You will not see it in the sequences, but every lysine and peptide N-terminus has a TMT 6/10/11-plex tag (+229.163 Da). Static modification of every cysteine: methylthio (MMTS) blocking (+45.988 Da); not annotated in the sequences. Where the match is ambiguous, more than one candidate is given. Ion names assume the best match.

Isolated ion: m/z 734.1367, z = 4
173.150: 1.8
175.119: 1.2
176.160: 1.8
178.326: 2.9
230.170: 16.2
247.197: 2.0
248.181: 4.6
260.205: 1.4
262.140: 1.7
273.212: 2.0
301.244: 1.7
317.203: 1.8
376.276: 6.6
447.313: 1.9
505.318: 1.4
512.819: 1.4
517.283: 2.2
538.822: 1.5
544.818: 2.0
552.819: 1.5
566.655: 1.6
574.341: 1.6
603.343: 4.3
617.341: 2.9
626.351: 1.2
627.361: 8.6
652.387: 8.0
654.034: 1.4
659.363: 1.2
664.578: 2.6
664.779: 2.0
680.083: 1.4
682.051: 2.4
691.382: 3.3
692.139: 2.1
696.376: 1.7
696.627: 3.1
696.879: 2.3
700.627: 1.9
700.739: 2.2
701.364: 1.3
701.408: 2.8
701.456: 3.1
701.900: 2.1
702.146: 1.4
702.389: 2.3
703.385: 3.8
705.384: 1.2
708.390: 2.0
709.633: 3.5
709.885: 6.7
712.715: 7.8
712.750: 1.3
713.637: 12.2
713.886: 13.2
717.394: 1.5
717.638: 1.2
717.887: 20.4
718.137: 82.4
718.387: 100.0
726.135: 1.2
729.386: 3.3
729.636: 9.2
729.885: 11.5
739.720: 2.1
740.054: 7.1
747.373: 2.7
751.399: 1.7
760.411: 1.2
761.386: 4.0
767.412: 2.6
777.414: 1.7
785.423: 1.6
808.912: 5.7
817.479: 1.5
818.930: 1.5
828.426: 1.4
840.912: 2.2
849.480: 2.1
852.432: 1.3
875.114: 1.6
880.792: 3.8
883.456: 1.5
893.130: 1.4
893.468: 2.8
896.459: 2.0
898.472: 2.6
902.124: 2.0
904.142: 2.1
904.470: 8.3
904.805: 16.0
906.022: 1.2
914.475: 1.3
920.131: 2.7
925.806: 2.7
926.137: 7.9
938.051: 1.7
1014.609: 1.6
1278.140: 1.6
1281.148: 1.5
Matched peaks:
- cleaved tag, 230.17
- precursor-NH3++++, 729.89
- precursor-H2O++++, 729.64
- y6++, 627.36
- y3, 652.39
- y1, 376.28
- b14+++, 761.39
- b7++, 617.34
- b5, 747.37
- y4, 767.41
- b3, 517.28
- y5, 896.46
- b1, 317.20
- y9++, 785.42
- int. ETEK, 717.39
- b6++, 552.82
- y2, 505.32
Plausible peptides:
1) SAETEKEMANMKEDFEK, 0.90
Modifications: only the fixed ones
Calculated monoisotopic mass: 2932.5333 Da
Bond coverage: 12 of 16
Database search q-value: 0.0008
Taxon: Mus musculus
Precursor neutral mass: 2932.518 Da

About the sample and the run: In terms of species, the sample is from Mus musculus. Sample details: strain: C57BL/6J; material: quadriceps muscle; extract: TiO2 phosphopeptide enrichment (acetyl-lysine flow-through); sex: male; mixed groups: young, aged, aged + Corylin, pooled reference. The digest was prepared with trypsin. The measurements were made on Orbitrap Fusion Lumos.